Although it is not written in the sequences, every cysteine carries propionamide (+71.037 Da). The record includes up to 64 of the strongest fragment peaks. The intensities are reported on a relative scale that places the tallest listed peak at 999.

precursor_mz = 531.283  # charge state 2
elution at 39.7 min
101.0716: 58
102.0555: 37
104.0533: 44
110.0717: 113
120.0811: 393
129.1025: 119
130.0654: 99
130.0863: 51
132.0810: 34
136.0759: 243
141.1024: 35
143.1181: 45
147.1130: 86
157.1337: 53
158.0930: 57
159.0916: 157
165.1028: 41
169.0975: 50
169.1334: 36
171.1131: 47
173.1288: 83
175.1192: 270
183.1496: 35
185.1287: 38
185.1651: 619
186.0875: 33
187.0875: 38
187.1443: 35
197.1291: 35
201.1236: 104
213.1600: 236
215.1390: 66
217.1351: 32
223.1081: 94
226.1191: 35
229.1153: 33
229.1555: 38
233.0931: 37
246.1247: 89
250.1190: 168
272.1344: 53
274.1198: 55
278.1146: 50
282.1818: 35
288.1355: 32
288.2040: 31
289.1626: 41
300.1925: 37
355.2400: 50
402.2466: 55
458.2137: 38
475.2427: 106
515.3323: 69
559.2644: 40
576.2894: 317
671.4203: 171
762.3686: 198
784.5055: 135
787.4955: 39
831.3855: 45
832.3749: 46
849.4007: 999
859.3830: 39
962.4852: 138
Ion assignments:
y1 +R: 175.12
y2 +N: 289.16
y3 +W: 475.24
y4 +T: 576.29
y5 +W: 762.37
y6 +S: 849.40
y7 +L: 962.49
b2 +VL: 213.16
b3 +S: 300.19
y1-NH3: 158.09
y2-NH3: 272.13
y3-NH3: 458.21
y4-NH3: 559.26
y6-H2O: 831.39
y6-NH3: 832.37
b3-H2O: 282.18
a2: 185.17
internal LS-CO: 173.13
internal LS: 201.12
internal SW-CO: 246.12
internal SW: 274.12
internal WT: 288.14
imm W: 159.09
Top candidate: VLSWTWNR [near certain]
Modified residues: none | Molecular formula: C50H72N14O12 | Calculated mass: 1060.5454 Da | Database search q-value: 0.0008 | Precursor neutral mass: 1060.551 Da | Order not shown by the fragments: none

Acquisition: The digesting enzyme was trypsin. Mass spectrometer used: Q Exactive.